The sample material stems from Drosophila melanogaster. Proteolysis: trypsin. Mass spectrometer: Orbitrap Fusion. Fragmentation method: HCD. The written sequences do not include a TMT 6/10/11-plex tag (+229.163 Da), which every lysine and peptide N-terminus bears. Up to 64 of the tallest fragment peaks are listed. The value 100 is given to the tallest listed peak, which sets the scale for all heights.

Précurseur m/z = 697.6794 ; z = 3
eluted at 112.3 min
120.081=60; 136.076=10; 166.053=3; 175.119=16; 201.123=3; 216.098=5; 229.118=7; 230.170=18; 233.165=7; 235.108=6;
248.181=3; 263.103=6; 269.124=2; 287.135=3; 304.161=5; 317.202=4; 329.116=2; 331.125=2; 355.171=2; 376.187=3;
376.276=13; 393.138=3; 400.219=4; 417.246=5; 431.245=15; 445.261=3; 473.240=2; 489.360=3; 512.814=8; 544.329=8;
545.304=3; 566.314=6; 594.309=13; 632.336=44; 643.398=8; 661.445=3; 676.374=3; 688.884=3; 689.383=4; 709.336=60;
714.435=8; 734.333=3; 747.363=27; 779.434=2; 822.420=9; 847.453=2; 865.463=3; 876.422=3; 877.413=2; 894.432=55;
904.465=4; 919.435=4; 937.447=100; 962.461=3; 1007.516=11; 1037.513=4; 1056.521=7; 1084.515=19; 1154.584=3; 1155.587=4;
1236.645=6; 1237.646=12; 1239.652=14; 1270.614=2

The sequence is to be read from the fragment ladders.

In neutral form, the 3+ precursor at m/z 697.6794 has a mass of 2090.016 Da.

y series, read from the C-terminus, starting from water plus a proton (19.018):
y1 175.119: +156.101 = R
y2 304.161: +129.042 = E
y3 417.246: +113.085 = L/I
y4 545.304: +128.058 = Q
y5 632.336: +87.032 = S
y6 747.363: +115.027 = D
y7 894.432: +147.069 = F
y8 1007.516: +113.084 = L/I
y9 1154.584: +147.068 = F
The gap from the last y ion to the whole peptide (MH+) is 936.44, which corresponds to a gap, not read here

Reading from the N-terminal end, the b series starts at a proton (1.007):
b1 317.202: +316.195 = S with the terminal +229.16
b2 431.245: +114.043 = N
b3 594.309: +163.064 = Y
b4 709.336: +115.027 = D
b5 822.420: +113.084 = L/I
b6 937.447: +115.027 = D
b7 1084.515: +147.068 = F

Peptide match SNYDLDFIFDSQLER; calc. mass 2090.016 Da. Note that the steps do not separate L from I.

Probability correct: 99%
Peak labels: 175.119 [y1+ +R], 304.161 [y2+ +E], 417.246 [y3+ +L], 545.304 [y4+ +Q], 632.336 [y5+ +S], 747.363 [y6+ +D], 894.432 [y7+ +F], 1007.516 [y8+ +I], 1154.584 [y9+ +F], 317.202 [b1+ +S], 431.245 [b2+ +N], 594.309 [b3+ +Y], 709.336 [b4+ +D], 822.420 [b5+ +L], 937.447 [b6+ +D], 1084.515 [b7+ +F], 287.135 [y2-NH3+], 400.219 [y3-NH3+], 876.422 [y7-H2O+], 877.413 [y7-NH3+], 919.435 [b6-H2O+], 566.314 [a3+], 1056.521 [a7+], 201.123 [internal DL-CO], 216.098 [internal SQ], 229.118 [internal DL], 235.108 [internal DF-CO], 263.103 [internal DF], 331.125 [internal DSQ], 376.187 [internal LDF], 393.138 [internal NYD], 120.081 [imm. F], 136.076 [imm. Y], 230.170 [whole tag], 1155.587 [y9+ isotope]